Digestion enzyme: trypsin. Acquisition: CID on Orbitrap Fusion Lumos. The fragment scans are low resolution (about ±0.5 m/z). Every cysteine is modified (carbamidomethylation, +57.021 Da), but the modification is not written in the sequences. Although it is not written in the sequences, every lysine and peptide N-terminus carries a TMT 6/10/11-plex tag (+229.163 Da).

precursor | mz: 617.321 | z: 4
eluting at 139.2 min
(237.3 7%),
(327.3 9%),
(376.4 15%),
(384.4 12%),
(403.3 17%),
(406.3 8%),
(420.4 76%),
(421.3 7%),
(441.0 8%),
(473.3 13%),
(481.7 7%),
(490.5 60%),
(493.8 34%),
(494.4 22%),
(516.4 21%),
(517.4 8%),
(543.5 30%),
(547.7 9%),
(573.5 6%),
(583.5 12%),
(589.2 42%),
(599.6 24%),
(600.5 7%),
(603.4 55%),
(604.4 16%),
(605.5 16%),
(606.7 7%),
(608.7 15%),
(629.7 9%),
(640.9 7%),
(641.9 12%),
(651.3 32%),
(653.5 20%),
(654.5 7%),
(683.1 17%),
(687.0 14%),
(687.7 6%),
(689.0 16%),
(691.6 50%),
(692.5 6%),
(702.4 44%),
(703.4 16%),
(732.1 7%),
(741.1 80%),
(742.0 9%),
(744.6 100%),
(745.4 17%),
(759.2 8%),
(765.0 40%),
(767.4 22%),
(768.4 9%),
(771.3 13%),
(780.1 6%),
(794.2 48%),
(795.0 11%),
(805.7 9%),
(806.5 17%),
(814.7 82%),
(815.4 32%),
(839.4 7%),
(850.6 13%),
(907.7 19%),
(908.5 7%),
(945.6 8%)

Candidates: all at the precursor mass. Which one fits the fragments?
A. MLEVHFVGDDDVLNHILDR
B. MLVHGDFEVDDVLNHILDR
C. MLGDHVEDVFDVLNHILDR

Answer: A, MLEVHFVGDDDVLNHILDR. Match counts for b and y ions: 30 for A, 22 for B and 18 for C.

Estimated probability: 0.99
Ion assignments: 327.3 y5 2+, 384.4 y6 2+, 403.3 y3, 420.4 b5 2+, 441.0 y7 2+, 490.5 y8 2+, 493.8 b6 2+, 516.4 y4, 517.4 y4 iso1, 543.5 b7 2+ or y14 3+, 547.7 y9 2+, 589.2 y15 3+, 603.4 b3, 604.4 b3 iso1, 629.7 b9 2+, 651.3 b15 3+, 653.5 y5, 654.5 y5 iso1, 687.0 b10 2+, 689.0 b16 3+, 691.6 y12 2+, 702.4 b4, 703.4 b4 iso1, 741.1 y13 2+, 744.6 b11 2+, 765.0 b18 3+, 767.4 y6, 768.4 y6 iso1, 794.2 b12 2+, 814.7 y14 2+, 839.4 b5, 850.6 b13 2+, 907.7 b14 2+